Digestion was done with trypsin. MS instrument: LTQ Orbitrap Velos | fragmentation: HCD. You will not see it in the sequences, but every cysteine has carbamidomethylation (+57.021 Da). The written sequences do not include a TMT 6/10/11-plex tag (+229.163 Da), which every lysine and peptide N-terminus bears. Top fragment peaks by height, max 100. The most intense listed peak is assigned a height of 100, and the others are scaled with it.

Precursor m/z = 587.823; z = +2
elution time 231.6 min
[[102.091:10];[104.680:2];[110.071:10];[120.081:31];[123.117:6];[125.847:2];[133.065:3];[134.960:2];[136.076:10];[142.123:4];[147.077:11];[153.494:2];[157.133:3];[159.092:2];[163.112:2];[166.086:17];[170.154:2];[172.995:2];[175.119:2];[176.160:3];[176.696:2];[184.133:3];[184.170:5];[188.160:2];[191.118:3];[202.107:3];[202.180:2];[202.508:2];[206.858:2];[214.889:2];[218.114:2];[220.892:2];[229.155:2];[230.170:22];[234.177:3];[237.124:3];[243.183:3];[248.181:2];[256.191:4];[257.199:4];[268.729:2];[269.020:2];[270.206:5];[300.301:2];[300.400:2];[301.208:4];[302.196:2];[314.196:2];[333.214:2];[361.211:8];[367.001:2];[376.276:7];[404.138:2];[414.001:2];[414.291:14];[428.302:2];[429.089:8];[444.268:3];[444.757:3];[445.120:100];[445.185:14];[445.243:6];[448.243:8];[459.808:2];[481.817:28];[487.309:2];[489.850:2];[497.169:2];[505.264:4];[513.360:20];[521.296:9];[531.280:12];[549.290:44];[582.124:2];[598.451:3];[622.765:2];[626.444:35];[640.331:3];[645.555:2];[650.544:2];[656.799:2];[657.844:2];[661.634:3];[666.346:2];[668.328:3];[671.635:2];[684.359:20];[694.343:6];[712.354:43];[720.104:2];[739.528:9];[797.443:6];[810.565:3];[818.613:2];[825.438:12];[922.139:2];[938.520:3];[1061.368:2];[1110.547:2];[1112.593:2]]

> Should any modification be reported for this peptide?
No.

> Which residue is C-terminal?
Residue: phenylalanine (F).

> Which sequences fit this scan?
MSTYLLAF, probability 0.99

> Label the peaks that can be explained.
immonium F	120.081
immonium Y	136.076
y(1)	166.086
tag ion	230.170
y(2)	237.124
a(1)	333.214
b(1)	361.211
b(2)	448.243
a(3)	521.296
b(3)-H2O	531.280
b(3)	549.290
a(4)	684.359
b(4)-H2O	694.343
b(4)	712.354
a(5)	797.443
b(5)	825.438
b(6)	938.520

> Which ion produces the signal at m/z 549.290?
The identity of the m/z 549.290 peak is b(3): the first 3 residues (MST), charge 1+.

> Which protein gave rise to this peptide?
Aminopeptidase N (ANPEP, P15144), residues 275 to 282.

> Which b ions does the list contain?
b1, b2, b3, b4, b5 and b6.

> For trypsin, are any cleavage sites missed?
No site was missed.